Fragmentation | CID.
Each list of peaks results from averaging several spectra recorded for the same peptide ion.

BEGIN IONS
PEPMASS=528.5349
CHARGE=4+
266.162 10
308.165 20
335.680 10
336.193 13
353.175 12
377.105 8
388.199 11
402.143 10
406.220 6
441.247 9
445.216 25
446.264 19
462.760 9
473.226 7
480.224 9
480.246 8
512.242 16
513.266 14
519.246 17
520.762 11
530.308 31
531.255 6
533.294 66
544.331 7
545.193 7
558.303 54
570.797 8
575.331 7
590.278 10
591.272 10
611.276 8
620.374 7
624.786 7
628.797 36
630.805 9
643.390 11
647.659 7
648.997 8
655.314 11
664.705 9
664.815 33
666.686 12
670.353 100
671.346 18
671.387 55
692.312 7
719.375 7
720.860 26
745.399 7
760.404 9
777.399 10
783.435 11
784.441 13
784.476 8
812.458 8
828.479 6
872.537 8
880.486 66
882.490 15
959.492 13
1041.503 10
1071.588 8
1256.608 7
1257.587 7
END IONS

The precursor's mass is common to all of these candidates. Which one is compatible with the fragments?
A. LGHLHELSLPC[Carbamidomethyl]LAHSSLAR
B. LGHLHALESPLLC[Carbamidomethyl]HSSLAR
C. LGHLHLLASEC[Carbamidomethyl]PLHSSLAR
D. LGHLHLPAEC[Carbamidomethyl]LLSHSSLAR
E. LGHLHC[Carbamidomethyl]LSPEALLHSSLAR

C
The b and y ions that match come to 9 for A, 9 for B, 19 for C, 12 for D and 10 for E.

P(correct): 0.99
Assigned peaks: 446.264 [y4+] | 533.294 [y5+] | 670.353 [y6+] | 335.680 [y6++] | 783.435 [y7+] | 880.486 [y8+] | 520.762 [y9++] | 1256.608 [y11+] | 628.797 [y11++] | 720.860 [y13++] | 777.399 [y14++] | 647.659 [y17+++] | 666.686 [y18+++] | 308.165 [b3+] | 558.303 [b5+] | 671.387 [b6+] | 336.193 [b6++] | 784.476 [b7+] | 1071.588 [b10+] | 512.242 [y9-NH3++] | 655.314 [y12-H2O++] | 462.760 [b9-H2O++] | 530.308 [a5+] | 643.390 [a6+] | 377.105 [internal-SEC[Carbamidomethyl]] | 388.199 [internal-HLH] | 671.346 [y6+ isotope]